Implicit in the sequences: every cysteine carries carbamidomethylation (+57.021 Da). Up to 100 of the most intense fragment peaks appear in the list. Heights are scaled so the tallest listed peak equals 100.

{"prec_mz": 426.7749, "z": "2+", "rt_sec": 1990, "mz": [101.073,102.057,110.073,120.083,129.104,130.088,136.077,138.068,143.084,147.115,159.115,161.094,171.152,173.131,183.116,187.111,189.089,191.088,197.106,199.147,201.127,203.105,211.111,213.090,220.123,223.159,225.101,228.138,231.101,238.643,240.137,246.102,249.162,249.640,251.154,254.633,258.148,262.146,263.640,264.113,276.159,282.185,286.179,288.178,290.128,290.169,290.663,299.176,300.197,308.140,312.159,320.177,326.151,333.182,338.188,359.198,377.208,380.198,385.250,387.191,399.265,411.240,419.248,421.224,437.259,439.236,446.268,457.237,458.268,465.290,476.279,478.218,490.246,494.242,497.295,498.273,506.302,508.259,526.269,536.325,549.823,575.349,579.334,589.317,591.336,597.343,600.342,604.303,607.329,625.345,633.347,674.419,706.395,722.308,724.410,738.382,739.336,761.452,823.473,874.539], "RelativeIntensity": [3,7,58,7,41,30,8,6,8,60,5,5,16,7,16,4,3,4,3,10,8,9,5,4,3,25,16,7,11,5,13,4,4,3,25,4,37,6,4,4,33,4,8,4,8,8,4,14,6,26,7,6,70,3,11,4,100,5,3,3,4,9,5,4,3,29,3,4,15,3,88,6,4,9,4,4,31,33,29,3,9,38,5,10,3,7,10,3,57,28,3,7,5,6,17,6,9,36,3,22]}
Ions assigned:
110.073	imm(H)
130.088	y(1)-NH3
147.115	y(1)
223.159	a(2)
251.154	b(2)
258.148	y(2)-NH3
465.290	b(4)
Possible identities:
1. HLTLIQK | 70%

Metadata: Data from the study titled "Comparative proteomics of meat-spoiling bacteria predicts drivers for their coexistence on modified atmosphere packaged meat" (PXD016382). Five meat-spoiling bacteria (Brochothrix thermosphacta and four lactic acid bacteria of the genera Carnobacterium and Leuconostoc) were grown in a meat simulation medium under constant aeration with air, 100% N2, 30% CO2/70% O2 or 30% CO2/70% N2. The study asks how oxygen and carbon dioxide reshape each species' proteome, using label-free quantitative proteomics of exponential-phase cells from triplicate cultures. The sample: material: bacterial cells; medium: meat simulation medium; time: exponential growth phase. Enzymatic digestion was performed using trypsin. MS instrument: Q Exactive HF-X | fragmentation: HCD.